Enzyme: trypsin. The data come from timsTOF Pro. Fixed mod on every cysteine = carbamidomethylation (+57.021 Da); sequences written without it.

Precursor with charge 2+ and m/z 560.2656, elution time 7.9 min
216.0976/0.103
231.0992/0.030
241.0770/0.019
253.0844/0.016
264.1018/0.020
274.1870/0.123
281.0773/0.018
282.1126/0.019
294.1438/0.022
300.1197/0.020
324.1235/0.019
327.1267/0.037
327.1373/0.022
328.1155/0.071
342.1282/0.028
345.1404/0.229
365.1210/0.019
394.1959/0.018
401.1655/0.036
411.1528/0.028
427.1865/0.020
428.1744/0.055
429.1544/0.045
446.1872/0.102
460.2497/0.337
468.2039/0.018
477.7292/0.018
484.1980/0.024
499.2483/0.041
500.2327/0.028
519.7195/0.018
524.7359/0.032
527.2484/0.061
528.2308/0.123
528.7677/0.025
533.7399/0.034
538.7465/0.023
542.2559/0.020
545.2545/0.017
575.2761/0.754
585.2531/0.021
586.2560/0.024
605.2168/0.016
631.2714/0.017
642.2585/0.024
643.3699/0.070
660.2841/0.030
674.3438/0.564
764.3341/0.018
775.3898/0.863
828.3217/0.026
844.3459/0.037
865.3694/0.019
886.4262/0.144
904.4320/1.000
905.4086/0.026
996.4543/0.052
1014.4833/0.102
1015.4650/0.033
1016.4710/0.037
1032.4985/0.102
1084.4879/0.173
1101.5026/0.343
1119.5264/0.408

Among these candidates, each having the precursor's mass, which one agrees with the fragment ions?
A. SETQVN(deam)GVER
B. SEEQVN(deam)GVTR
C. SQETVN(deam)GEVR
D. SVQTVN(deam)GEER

Chosen: C (SQETVN(deam)GEVR). Matched b and y fragment ions: 7 for A, 1 for B, 12 for C and 1 for D.

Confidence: very strong, 99%
Ions assigned: 274.1870 -> y2, 460.2497 -> y4, 575.2761 -> y5, 674.3438 -> y6, 775.3898 -> y7, 904.4320 -> y8, 1032.4985 -> y9, 216.0976 -> b2, 345.1404 -> b3, 446.1872 -> b4, 545.2545 -> b5, 660.2841 -> b6, 886.4262 -> y8-H2O, 1014.4833 -> y9-H2O, 1015.4650 -> y9-NH3, 327.1267 -> b3-H2O, 328.1155 -> b3-NH3, 428.1744 -> b4-H2O, 527.2484 -> b5-H2O, 528.2308 -> b5-NH3, 1119.5264 -> precursor, 231.0992 -> ET internal, 401.1655 -> VN(deam)GE internal, 1016.4710 -> y9-NH3 iso1